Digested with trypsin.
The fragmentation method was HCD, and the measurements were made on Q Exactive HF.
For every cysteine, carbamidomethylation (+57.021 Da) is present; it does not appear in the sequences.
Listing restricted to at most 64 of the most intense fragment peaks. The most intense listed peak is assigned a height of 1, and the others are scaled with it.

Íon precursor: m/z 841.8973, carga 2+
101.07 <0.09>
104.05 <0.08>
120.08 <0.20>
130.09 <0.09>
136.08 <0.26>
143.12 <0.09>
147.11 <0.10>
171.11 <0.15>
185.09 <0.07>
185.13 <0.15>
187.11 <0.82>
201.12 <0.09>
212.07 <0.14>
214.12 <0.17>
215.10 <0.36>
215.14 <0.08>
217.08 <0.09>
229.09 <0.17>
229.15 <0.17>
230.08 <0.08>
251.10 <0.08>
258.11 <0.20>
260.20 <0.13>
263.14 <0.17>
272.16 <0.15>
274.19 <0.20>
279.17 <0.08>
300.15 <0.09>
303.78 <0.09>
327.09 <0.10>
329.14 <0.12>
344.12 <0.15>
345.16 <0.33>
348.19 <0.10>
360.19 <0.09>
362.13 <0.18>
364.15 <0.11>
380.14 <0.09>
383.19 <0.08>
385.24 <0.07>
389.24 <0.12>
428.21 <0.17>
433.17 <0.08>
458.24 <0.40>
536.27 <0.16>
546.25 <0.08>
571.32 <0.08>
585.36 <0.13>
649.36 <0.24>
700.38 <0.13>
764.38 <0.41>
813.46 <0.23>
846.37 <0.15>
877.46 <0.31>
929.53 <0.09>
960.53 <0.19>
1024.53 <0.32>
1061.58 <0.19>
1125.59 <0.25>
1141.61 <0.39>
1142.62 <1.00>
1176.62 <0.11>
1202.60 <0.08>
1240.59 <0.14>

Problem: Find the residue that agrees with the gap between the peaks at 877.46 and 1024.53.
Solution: Delta = 147.07; match: phenylalanine (F) (residue mass 147.07).

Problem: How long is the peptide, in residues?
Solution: 14 residues long.

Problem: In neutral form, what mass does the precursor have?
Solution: 1681.780 Da, i.e. (m/z − 1.00728) × 2.

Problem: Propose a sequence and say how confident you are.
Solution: DVNNDTFLDLM[Oxidation]ELK - 99%

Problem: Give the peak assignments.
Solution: 104.05 [imm. M], 120.08 [imm. F], 130.09 [y1-17], 147.11 [y1], 187.11 [a2], 215.10 [b2], 260.20 [y2], 329.14 [b3], 344.12 [int NND], 364.15 [int DTF], 389.24 [y3], 536.27 [y4], 585.36 [y5-64], 649.36 [y5], 700.38 [y6-64], 764.38 [y6], 813.46 [y7-64], 877.46 [y7], 960.53 [y8-64], 1024.53 [y8], 1061.58 [y9-64], 1125.59 [y9], 1176.62 [y10-64], 1240.59 [y10]

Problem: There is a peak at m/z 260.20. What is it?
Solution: m/z: 260.20 | Ion: y2 | Description: the last 2 residues (LK), charge 1+